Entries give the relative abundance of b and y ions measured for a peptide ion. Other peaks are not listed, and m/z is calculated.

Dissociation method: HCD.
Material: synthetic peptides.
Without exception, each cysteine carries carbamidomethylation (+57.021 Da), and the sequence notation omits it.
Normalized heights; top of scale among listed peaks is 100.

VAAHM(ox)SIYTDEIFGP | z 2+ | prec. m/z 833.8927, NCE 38
116.0706 = 91 <y1>
171.1128 = 3 <b2>
173.0921 = 100 <y2>
320.1605 = 13 <y3>
363.6838 = 2 <b7^2>
379.2088 = 21 <b4>
526.2442 = 17 <b5>
553.2527 = 7 <b10^2>
613.2762 = 17 <b6>
726.3604 = 35 <b7>
889.4236 = 18 <b8>
990.4713 = 4 <b9>
1105.4983 = 15 <b10>
1234.5409 = 26 <b11>
1347.6249 = 3 <b12>

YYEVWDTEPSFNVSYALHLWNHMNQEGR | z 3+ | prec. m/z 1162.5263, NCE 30
175.1190 = 3 <y1>
232.1404 = 11 <y2>
327.1339 = 74 <b2>
361.1830 = 3 <y3>
456.1765 = 90 <b3>
555.2449 = 17 <b4>
603.2845 = 11 <y5>
711.3282 = 8 <y11^2>
734.3250 = 12 <y6>
741.3243 = 9 <b5>
803.3888 = 2 <y13^2>
856.3512 = 3 <b6>
871.3839 = 14 <y7>
928.4365 = 9 <y15^2>
977.9707 = 7 <y16^2>
985.4268 = 18 <y8>
1034.9922 = 12 <y17^2>
1108.5264 = 8 <y18^2>
1171.5061 = 28 <y9>
1200.5687 = 100 <y20^2>
1265.0901 = 14 <y21^2>
1284.5902 = 23 <y10>
1315.6139 = 19 <y22^2>
1373.1273 = 24 <y23^2>
1421.6492 = 23 <y11>
1466.1670 = 26 <y24^2>
1534.7332 = 7 <y12>
1605.7703 = 7 <y13>
1855.8657 = 6 <y15>

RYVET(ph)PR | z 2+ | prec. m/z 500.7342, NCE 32
175.1190 = 11 <y1>
272.1717 = 100 <y2>
320.1717 = 1 <b2>
419.2401 = 2 <b3>
548.2827 = 6 <b4>

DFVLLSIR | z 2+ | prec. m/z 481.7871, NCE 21
263.1026 = 84 <b2>
288.2030 = 4 <y2>
350.7394 = 10 <y6^2>
362.1711 = 52 <b3>
375.2350 = 27 <y3>
424.2737 = 2 <y7^2>
475.2551 = 15 <b4>
488.3191 = 57 <y4>
588.3392 = 4 <b5>
601.4032 = 100 <y5>
675.3712 = 1 <b6>
700.4716 = 70 <y6>

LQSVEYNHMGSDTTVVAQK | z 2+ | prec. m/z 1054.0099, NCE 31
147.1128 = 27 <y1>
242.1499 = 56 <b2>
275.1714 = 34 <y2>
329.1819 = 33 <b3>
346.2085 = 100 <y3>
428.2504 = 13 <b4>
445.2769 = 60 <y4>
544.3453 = 11 <y5>
557.2930 = 8 <b5>
637.3139 = 4 <y12^2>
645.3930 = 11 <y6>
731.8170 = 8 <b13^2>
746.4407 = 18 <y7>
775.8670 = 7 <y14^2>
782.3408 = 9 <b14^2>
831.8751 = 10 <b15^2>
840.3883 = 7 <y15^2>
881.4092 = 7 <b16^2>
933.4385 = 21 <y17^2>
971.4581 = 25 <b8>
1005.5211 = 44 <y10>
1102.4987 = 22 <b9>
1136.5616 = 27 <y11>
1159.5200 = 7 <b10>
1246.5521 = 4 <b11>
1273.6205 = 25 <y12>
1361.5791 = 16 <b12>
1387.6635 = 17 <y13>
1462.6267 = 7 <b13>
1550.7268 = 18 <y14>
1563.6744 = 9 <b14>
1662.7428 = 21 <b15>
1679.7694 = 9 <y15>
1761.8113 = 17 <b16>
1832.8484 = 15 <b17>
1865.8698 = 7 <y17>

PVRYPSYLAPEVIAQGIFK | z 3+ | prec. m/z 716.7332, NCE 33
147.1128 = 11 <y1>
197.1284 = 2 <b2>
294.1812 = 21 <y2>
350.6925 = 7 <b6^2>
353.2296 = 6 <b3>
432.2242 = 29 <b7^2>
464.2867 = 19 <y4>
488.7662 = 26 <b8^2>
516.2929 = 5 <b4>
524.2847 = 14 <b9^2>
551.3188 = 54 <y10^2>
592.3453 = 14 <y5>
637.3324 = 2 <b11^2>
663.3824 = 50 <y6>
700.3777 = 18 <b6>
776.4665 = 51 <y7>
863.4410 = 91 <b7>
875.5349 = 48 <y8>
976.5251 = 44 <b8>
1004.5775 = 28 <y9>
1047.5621 = 100 <b9>
1101.6302 = 84 <y10>
1172.6674 = 9 <y11>
1273.6576 = 6 <b11>

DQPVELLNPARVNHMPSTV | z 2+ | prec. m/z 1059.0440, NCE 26
219.1339 = 5 <y2>
244.0928 = 11 <b2>
403.2187 = 84 <y4>
534.2592 = 21 <y5>
569.2566 = 11 <b5>
671.3181 = 11 <y6>
682.3406 = 11 <b6>
785.3610 = 5 <y7>
792.4181 = 63 <b14^2>
795.4247 = 11 <b7>
857.9383 = 100 <b15^2>
906.4647 = 5 <b16^2>
909.4677 = 5 <b8>
937.5013 = 58 <y17^2>
949.9807 = 11 <b17^2>
1000.5046 = 16 <b18^2>
1001.5306 = 32 <y18^2>
1040.5305 = 11 <y9>
1208.6205 = 26 <y11>
1322.6633 = 11 <y12>

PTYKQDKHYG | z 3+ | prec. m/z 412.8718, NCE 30
199.1077 = 26 <b2>
239.1026 = 70 <y2>
362.1711 = 3 <b3>
367.1794 = 3 <b6^2>
376.1616 = 50 <y3>
438.2221 = 44 <y7^2>
490.2660 = 6 <b4>
499.7563 = 10 <b8^2>
504.2565 = 20 <y4>
519.7538 = 56 <y8^2>
570.2776 = 100 <y9^2>
618.3246 = 2 <b5>
619.2834 = 21 <y5>
733.3515 = 5 <b6>
747.3420 = 26 <y6>
861.4465 = 5 <b7>
875.4370 = 29 <y7>

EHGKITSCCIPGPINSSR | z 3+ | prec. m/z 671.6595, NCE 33
175.1190 = 2 <y1>
267.1088 = 6 <b2>
337.1850 = 8 <y6^2>
365.6957 = 1 <y7^2>
414.2221 = 26 <y8^2>
457.2134 = 3 <b8^2>
463.2259 = 5 <y4>
537.2288 = 5 <b9^2>
565.3093 = 3 <b5>
576.3100 = 1 <y5>
666.3569 = 2 <b6>
673.3628 = 8 <y6>
730.3842 = 12 <y7>
827.4370 = 100 <y8>
913.4196 = 1 <b8>
940.5211 = 2 <y9>
1073.4503 = 3 <b9>
1186.5343 = 3 <b10>

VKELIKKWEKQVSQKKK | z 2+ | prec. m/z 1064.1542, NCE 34
228.1707 = 44 <b2>
275.2078 = 37 <y2>
357.2133 = 55 <b3>
403.3027 = 31 <y3>
470.2973 = 69 <b4>
583.3813 = 54 <b5>
618.3933 = 56 <y5>
711.4763 = 21 <b6>
839.5713 = 47 <b7>
845.5203 = 23 <y7>
863.0065 = 40 <b14^2>
886.0513 = 36 <y14^2>
927.0540 = 53 <b15^2>
950.5726 = 27 <y15^2>
973.6153 = 46 <y8>
991.1015 = 83 <b16^2>
1025.6506 = 40 <b8>
1102.6578 = 24 <y9>
1154.6932 = 21 <b9>
1288.7372 = 100 <y10>
1416.8322 = 97 <y11>
1509.9152 = 29 <b12>
1544.9271 = 62 <y12>

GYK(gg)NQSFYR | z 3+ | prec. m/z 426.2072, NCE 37
175.1190 = 100 <y1>
221.0921 = 16 <b2>
338.1823 = 88 <y2>
463.2299 = 31 <b3>
485.2507 = 91 <y3>
572.2827 = 85 <y4>
700.3413 = 15 <y5>
814.3842 = 18 <y6>

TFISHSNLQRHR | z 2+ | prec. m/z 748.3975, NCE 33
175.1190 = 100 <y1>
249.1234 = 42 <b2>
312.1779 = 30 <y2>
524.2814 = 16 <y8^2>
567.7974 = 20 <y9^2>
624.3394 = 13 <y10^2>
661.3416 = 10 <b11^2>
900.4574 = 9 <b8>
910.4966 = 10 <y7>
1134.5875 = 10 <y9>
1184.6171 = 12 <b10>
1321.6760 = 42 <b11>

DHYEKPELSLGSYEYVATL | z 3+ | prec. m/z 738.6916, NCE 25
132.1019 = 17 <y1>
233.1496 = 73 <y2>
253.0931 = 16 <b2>
304.1867 = 12 <y3>
416.1565 = 4 <b3>
506.7404 = 3 <b8^2>
545.1990 = 8 <b4>
550.2563 = 16 <b9^2>
635.3091 = 4 <b11^2>
678.8251 = 7 <b12^2>
760.3568 = 12 <b13^2>
824.8781 = 100 <b14^2>
906.4098 = 96 <b15^2>
955.9440 = 42 <b16^2>
991.4625 = 30 <b17^2>
1012.4734 = 4 <b8>

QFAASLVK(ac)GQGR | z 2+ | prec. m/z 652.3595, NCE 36
175.1190 = 18 <y1>
232.1404 = 6 <y2>
276.1343 = 16 <b2>
347.1714 = 20 <b3>
417.2205 = 43 <y4>
587.3260 = 64 <y5>
588.3302 = 6 <y11^2>
686.3944 = 67 <y6>
799.4785 = 37 <y7>
886.5105 = 84 <y8>
887.4985 = 23 <b8>
957.5476 = 64 <y9>
1028.5847 = 100 <y10>
1175.6531 = 12 <y11>